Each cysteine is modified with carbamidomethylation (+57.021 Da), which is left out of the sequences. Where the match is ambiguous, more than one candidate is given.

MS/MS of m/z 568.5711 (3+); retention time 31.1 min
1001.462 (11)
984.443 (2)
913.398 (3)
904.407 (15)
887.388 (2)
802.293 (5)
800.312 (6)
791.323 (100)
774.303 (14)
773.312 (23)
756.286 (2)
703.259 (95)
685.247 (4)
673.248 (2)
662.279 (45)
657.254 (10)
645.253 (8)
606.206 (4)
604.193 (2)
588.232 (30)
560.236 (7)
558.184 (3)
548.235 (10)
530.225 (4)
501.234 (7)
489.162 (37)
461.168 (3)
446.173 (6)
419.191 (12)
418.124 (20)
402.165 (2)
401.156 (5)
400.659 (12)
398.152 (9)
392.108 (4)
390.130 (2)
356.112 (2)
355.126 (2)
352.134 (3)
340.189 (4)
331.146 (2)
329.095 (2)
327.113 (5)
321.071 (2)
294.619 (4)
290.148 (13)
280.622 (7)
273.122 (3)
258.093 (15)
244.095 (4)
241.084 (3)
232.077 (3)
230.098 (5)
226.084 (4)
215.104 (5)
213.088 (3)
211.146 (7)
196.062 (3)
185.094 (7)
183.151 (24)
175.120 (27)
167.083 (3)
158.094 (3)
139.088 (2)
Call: PCCAVDPIENEEDR
Conf.: firm, 99%
Close rivals: nothing close
Elemental formula: C67H106N20O28S2
Calculated monoisotopic mass: 1702.6927 Da
Matched intensity: 87%
Bond coverage: 12 of 13
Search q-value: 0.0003
Order not shown by the fragments: P1-C2
Fragment assignments: 158.094 [y1-NH3], 175.120 [y1], 183.151 [internal PI-CO], 185.094 [internal DP-CO], 211.146 [internal PI], 213.088 [internal DP], 215.104 [internal VD], 226.084 [internal EN-H2O], 230.098 [a2], 232.077 [internal CA], 244.095 [internal EN], 258.093 [b2], 273.122 [y2-NH3], 290.148 [y2], 321.071 [internal CC], 331.146 [internal CAV], 340.189 [internal PIE], 390.130 [a3], 392.108 [internal CCA], 402.165 [y3-NH3], 418.124 [b3], 419.191 [y3], 446.173 [internal CAVD], 461.168 [a4], 489.162 [b4], 501.234 [y8^2], 530.225 [y4-H2O], 548.235 [y4], 560.236 [a5], 588.232 [b5], 645.253 [y5-NH3], 662.279 [y5], 685.247 [b6-H2O], 703.259 [b6], 773.312 [y6-H2O], 774.303 [y6-NH3], 791.323 [y6], 800.312 [b7], 887.388 [y7-NH3], 904.407 [y7], 913.398 [b8], 984.443 [y8-NH3], 1001.462 [y8]

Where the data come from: Digestion of the proteins employed trypsin. The instrument in this experiment was Orbitrap Exploris 480; ions were fragmented by HCD.